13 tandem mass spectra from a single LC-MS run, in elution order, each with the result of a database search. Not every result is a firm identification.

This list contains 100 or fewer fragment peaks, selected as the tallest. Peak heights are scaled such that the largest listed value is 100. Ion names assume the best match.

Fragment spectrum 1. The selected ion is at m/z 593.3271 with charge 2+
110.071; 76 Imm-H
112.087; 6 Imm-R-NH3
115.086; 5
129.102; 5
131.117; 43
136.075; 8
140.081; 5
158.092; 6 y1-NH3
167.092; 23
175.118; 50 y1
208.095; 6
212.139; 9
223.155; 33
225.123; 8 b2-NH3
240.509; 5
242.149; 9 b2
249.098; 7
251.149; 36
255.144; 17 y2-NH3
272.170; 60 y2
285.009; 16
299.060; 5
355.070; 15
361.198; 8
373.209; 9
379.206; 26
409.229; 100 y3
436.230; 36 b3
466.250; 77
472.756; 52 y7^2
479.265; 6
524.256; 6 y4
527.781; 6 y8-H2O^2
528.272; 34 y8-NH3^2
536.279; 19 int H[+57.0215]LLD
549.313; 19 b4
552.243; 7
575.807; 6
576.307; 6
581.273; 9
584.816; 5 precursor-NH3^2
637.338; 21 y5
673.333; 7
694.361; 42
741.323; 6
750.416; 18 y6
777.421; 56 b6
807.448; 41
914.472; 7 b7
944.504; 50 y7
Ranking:
- LQH[+57.0215]LLDHPR, probability 50%
- LQHLLD[+57.0215]HPR, probability 10%

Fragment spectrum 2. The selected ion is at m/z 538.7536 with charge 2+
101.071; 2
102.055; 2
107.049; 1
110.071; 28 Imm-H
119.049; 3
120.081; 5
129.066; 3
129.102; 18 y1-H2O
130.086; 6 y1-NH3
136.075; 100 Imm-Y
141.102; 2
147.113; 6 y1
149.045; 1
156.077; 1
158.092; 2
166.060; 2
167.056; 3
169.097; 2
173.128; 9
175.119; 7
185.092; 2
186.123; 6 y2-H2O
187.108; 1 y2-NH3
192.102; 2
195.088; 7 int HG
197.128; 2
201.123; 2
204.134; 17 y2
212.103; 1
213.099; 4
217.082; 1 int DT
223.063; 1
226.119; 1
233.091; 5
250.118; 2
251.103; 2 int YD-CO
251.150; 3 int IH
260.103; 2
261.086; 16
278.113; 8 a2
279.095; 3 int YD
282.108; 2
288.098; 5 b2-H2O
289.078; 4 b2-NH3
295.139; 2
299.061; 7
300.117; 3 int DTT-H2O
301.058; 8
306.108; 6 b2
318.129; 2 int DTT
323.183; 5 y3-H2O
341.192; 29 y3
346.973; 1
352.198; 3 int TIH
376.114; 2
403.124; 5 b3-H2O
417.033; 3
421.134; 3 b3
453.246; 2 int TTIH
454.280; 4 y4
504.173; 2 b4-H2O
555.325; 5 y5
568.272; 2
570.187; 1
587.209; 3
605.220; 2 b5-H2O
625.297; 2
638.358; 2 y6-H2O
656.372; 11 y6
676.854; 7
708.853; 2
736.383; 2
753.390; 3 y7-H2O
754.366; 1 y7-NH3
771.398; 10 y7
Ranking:
- [+27.9949]-NYDTTIHGK, probability 80%

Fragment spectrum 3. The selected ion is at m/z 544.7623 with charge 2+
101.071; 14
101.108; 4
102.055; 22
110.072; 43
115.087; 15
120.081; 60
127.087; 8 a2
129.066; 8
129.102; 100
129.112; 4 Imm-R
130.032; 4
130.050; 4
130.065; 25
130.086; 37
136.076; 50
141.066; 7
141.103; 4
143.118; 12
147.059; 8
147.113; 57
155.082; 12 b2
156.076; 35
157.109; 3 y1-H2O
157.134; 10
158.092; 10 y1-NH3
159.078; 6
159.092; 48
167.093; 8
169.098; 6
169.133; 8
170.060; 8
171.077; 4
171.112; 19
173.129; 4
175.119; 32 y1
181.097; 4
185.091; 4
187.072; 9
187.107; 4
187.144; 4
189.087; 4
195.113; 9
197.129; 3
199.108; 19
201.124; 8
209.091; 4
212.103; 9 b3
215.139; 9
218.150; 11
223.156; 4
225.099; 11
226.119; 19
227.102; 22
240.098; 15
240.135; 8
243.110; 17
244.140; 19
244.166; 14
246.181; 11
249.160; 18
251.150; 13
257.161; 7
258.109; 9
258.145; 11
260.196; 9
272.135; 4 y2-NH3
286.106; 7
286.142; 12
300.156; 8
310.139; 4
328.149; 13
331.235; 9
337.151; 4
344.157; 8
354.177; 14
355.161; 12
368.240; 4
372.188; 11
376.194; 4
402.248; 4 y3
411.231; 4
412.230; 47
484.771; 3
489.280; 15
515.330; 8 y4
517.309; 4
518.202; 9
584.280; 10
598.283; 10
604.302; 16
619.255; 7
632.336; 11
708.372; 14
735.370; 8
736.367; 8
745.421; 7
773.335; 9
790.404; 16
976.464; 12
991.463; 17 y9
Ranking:
- PGGC[+57.0215]SDLLNR, probability 75%

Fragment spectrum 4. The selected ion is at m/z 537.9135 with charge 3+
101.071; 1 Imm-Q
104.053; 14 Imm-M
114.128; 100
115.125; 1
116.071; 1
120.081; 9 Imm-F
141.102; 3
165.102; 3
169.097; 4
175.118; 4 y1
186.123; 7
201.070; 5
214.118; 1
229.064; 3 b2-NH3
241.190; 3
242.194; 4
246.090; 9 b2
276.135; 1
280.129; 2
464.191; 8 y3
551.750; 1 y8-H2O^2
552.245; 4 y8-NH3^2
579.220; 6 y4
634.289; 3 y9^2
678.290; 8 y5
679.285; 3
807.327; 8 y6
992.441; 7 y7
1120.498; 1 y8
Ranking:
- MNVFQK[+57.0215]EVDC[+57.0215]ER, probability 75%

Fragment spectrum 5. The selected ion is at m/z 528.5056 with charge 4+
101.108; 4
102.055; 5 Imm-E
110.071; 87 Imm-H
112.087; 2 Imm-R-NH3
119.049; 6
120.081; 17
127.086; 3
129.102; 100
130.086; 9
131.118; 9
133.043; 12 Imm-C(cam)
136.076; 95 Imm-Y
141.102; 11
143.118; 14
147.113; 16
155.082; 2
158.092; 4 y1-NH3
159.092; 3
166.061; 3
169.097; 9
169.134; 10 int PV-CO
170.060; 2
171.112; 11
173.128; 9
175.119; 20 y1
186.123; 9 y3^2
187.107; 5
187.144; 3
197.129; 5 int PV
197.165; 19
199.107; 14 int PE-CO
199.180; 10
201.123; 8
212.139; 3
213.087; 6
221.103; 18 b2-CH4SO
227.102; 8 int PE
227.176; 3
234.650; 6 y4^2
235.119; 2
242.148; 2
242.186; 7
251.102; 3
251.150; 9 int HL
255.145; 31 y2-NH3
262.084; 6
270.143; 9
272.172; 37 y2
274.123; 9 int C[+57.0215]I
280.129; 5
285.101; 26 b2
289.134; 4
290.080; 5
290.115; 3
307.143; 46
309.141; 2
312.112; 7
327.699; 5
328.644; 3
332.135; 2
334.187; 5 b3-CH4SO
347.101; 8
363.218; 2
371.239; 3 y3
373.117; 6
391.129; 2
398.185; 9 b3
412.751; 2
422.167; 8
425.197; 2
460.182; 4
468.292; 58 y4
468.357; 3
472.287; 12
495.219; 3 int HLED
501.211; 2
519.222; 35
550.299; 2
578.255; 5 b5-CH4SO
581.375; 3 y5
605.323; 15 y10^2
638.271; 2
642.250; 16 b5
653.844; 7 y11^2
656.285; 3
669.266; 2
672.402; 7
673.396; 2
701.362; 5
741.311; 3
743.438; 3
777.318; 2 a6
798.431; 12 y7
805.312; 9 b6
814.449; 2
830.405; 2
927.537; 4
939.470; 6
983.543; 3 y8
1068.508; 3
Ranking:
- M[+15.9949]HLEDYPPEK[+57.0215]GC[+57.0215]IPVPR, probability 85%
Theoretical neutral mass: 2109.9976 Da
Explained intensity: 51%
Species: Mus musculus

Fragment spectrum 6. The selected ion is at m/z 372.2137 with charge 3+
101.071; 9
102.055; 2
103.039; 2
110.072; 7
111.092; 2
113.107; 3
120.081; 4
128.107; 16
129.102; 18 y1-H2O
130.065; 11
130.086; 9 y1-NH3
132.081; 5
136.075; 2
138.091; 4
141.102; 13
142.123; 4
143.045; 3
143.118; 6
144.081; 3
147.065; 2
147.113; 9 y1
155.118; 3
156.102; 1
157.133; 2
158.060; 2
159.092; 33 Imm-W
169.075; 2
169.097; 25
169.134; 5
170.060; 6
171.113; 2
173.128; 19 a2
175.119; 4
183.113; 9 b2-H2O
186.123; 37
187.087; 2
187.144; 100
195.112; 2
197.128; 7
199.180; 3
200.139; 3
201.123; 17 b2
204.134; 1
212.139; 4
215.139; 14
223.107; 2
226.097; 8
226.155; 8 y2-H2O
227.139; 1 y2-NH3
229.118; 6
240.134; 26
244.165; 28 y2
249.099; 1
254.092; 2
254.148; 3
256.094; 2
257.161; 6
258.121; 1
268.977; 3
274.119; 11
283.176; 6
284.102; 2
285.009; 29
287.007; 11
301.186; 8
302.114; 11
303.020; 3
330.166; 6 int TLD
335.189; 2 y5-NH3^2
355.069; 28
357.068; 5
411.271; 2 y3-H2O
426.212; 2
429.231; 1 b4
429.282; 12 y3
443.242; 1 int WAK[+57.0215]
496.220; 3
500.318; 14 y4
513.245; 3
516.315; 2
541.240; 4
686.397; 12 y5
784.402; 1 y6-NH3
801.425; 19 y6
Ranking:
- VTLDWAK[+57.0215]PK, probability 75%

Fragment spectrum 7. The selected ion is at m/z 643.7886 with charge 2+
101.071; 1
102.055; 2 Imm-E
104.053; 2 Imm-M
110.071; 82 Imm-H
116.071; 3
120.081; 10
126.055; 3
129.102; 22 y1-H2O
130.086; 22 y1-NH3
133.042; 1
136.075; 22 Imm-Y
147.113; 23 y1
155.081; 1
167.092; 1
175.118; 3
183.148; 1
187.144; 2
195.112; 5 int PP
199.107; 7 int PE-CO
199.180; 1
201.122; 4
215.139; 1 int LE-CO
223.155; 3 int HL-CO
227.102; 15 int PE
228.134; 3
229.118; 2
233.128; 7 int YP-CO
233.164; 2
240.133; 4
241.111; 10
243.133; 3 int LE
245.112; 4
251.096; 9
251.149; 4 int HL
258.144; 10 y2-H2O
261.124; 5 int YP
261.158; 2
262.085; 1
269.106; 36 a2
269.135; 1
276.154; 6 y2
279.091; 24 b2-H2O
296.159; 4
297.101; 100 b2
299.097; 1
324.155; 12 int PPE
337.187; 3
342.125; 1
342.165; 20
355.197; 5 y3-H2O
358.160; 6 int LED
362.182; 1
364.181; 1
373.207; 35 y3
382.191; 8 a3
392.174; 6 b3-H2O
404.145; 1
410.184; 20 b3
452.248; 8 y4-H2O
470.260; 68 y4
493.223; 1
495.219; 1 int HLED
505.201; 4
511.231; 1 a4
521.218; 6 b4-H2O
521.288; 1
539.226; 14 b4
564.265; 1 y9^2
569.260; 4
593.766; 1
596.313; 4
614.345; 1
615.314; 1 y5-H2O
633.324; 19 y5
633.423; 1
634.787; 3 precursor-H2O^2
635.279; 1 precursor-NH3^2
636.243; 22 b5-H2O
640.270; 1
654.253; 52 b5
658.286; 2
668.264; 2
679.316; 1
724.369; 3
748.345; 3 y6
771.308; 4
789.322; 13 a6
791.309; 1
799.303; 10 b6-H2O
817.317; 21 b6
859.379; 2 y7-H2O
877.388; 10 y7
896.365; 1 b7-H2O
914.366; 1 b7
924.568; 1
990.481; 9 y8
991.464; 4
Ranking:
- [+27.9949]-MHLEDYPPEK, probability 90%
Theoretical neutral mass: 1285.5649 Da
Explained intensity: 85%
Species: Mus musculus

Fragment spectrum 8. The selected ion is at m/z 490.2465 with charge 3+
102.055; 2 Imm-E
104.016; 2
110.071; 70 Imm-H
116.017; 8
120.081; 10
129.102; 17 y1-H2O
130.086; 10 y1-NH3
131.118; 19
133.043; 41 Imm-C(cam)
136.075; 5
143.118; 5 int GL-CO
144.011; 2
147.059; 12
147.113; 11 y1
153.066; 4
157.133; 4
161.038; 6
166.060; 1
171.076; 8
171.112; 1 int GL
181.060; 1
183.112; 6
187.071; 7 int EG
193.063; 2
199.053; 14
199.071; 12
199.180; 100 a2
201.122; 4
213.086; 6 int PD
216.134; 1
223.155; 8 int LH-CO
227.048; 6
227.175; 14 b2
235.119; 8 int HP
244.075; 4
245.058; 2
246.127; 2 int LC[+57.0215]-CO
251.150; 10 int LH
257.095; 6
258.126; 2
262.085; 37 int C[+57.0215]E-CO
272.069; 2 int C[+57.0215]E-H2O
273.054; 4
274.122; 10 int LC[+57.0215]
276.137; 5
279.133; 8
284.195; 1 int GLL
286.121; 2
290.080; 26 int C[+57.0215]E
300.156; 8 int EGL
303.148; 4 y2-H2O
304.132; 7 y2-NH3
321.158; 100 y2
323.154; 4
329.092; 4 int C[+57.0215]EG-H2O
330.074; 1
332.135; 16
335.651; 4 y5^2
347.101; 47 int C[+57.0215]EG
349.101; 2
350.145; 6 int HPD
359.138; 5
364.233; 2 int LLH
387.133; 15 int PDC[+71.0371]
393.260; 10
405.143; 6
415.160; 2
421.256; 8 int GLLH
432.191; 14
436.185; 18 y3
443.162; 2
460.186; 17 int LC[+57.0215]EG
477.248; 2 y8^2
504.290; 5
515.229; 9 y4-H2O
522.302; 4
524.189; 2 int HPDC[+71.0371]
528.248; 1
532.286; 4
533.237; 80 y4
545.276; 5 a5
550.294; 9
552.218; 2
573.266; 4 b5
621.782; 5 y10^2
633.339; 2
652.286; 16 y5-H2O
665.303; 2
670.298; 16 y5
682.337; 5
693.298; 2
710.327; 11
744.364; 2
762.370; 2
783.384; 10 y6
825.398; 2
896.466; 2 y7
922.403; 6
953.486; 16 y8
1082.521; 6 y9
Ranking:
- LLC[+57.0215]EGLLHPDC[+71.0371]K, probability 90%
Theoretical neutral mass: 1467.7214 Da
Explained intensity: 74%
Species: Mus musculus

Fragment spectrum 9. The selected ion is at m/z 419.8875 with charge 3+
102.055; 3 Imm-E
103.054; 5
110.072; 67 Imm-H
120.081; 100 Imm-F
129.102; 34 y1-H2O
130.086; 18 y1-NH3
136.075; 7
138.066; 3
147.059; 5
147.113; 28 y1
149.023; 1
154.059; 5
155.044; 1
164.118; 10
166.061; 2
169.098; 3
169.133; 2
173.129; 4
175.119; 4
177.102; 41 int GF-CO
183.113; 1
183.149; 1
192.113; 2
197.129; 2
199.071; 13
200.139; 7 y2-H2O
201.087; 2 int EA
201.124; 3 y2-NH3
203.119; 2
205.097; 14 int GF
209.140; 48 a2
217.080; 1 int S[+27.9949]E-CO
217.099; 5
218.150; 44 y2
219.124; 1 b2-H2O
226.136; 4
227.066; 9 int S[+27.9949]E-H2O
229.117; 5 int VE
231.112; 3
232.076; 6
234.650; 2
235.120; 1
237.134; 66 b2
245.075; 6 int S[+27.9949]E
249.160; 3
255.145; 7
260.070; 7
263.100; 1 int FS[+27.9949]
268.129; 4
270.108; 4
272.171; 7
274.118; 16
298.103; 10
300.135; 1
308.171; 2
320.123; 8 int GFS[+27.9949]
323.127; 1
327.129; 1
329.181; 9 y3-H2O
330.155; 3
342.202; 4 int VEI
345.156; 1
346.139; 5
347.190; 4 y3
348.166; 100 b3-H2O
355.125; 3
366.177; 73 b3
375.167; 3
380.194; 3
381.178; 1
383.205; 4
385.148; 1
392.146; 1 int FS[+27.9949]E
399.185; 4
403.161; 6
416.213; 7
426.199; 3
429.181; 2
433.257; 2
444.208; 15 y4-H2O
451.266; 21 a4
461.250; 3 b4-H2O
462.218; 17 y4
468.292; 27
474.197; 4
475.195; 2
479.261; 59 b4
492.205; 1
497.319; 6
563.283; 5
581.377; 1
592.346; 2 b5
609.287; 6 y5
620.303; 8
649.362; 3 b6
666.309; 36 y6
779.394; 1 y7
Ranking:
- HVEILGFS[+27.9949]EAK, probability 90%
Theoretical neutral mass: 1256.6401 Da
Explained intensity: 77%
Species: Mus musculus

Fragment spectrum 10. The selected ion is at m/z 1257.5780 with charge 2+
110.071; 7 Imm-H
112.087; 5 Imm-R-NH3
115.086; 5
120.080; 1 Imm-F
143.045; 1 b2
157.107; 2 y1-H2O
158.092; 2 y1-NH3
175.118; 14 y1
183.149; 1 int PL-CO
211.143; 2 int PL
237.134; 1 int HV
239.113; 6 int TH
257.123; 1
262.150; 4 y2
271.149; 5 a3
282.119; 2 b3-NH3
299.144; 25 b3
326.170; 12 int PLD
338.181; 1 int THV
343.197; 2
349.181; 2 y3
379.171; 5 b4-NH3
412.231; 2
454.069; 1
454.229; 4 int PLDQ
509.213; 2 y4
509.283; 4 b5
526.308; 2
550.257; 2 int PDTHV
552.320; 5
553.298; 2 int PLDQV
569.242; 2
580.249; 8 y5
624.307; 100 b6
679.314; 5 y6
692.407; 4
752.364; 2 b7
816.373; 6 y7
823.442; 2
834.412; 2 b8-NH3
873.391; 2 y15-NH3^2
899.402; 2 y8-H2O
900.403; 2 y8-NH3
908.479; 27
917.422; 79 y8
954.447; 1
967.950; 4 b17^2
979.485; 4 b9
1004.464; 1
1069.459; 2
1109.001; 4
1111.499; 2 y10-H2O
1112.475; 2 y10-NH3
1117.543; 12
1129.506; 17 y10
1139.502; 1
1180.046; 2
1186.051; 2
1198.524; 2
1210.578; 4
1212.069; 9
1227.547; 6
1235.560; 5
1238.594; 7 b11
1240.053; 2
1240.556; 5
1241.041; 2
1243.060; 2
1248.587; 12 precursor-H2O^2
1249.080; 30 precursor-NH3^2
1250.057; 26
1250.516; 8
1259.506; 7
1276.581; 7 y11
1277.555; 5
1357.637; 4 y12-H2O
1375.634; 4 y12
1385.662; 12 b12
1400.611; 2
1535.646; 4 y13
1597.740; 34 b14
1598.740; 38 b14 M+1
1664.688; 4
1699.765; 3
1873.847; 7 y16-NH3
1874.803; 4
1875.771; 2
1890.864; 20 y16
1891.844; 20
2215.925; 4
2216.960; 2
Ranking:
- [+27.9949]-GGRPLDQVQC[+57.0215]VFPDTHVAC[+57.0215]SSR, probability 90%
Theoretical neutral mass: 2513.1540 Da
Explained intensity: 72%
Species: Mus musculus

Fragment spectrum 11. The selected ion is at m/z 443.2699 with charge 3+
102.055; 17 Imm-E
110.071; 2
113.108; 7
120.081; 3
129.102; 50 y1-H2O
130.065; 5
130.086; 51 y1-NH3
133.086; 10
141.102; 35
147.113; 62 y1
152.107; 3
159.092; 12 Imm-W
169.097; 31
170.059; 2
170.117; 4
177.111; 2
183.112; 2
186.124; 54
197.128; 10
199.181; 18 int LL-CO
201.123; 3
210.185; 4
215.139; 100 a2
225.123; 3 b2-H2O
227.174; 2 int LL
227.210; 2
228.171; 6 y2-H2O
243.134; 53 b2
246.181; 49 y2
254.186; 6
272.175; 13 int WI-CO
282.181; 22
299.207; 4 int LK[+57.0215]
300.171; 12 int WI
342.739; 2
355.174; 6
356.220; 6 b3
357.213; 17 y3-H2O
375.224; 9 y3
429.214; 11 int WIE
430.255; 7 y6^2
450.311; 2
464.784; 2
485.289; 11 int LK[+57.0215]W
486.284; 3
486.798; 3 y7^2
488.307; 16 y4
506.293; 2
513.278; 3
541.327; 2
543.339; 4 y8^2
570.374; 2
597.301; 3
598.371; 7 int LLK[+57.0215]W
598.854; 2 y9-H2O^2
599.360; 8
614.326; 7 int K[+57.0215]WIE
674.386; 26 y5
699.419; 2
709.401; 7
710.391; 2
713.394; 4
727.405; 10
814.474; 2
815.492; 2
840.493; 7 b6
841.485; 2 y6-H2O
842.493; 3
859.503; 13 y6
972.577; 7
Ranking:
- LELLK[+57.0215]WIEVK, probability 75%

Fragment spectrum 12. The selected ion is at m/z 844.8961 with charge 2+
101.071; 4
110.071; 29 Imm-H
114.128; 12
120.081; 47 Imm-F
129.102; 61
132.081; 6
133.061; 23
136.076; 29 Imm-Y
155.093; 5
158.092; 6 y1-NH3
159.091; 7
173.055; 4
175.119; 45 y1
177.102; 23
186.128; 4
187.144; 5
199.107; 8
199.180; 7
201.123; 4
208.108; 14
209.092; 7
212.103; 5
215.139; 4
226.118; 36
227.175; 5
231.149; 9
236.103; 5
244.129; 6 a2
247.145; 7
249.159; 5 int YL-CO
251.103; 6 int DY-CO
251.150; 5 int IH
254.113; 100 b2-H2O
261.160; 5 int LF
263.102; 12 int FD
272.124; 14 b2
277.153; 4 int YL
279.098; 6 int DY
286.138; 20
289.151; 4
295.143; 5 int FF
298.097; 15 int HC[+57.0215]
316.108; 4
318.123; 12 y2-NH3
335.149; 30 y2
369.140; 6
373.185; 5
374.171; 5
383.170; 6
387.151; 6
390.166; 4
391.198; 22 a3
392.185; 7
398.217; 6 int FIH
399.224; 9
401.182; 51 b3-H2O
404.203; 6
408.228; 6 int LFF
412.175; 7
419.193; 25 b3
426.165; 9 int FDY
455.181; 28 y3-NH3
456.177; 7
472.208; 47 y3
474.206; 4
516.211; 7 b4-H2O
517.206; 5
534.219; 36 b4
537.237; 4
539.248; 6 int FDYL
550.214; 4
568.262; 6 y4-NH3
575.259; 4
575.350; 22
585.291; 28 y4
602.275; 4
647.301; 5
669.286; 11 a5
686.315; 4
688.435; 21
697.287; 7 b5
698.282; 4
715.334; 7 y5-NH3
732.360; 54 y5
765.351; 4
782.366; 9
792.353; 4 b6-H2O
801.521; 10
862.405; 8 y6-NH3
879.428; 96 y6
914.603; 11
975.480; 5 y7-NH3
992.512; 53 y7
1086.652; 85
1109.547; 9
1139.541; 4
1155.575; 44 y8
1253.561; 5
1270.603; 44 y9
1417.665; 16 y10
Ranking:
- [+27.9949]-DKFDYLFFIHC[+57.0215]R, probability 85%
Theoretical neutral mass: 1687.7817 Da
Explained intensity: 63%
Species: Mus musculus

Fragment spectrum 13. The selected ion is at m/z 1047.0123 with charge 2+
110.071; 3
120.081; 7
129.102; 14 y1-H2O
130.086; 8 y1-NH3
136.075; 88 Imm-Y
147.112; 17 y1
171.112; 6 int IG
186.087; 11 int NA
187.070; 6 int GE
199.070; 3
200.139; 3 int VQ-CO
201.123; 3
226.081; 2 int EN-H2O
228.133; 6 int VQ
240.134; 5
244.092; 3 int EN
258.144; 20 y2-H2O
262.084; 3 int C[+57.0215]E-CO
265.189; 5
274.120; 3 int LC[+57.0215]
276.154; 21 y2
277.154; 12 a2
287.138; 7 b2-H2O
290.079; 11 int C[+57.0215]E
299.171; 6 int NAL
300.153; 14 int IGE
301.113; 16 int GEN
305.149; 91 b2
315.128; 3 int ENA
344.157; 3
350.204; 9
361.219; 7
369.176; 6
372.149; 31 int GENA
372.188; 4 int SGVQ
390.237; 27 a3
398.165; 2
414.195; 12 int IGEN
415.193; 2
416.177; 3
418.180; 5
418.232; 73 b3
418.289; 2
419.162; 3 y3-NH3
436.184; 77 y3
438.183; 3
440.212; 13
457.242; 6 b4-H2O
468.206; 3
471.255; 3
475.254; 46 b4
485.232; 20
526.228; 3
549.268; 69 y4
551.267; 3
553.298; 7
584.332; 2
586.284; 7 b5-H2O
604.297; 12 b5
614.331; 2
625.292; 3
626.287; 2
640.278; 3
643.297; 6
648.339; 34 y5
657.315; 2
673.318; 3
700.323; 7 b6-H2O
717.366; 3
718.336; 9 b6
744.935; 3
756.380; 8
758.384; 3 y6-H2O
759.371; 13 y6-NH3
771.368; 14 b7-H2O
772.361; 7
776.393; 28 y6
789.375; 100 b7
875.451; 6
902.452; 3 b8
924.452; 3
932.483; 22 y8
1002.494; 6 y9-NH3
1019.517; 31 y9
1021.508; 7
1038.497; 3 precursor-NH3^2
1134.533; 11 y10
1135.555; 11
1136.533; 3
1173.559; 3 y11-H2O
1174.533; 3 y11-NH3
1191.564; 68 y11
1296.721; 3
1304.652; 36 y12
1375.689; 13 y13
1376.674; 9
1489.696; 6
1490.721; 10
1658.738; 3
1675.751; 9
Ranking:
- [+27.9949]-LYIGENALGDSGVQVLC[+57.0215]EK, probability 85%
Theoretical neutral mass: 2092.0147 Da
Explained intensity: 83%
Species: Mus musculus

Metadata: Sampled organism(s): Mus musculus. Digestion was done with trypsin. Precursors were fragmented using HCD; instrument: Q Exactive HF.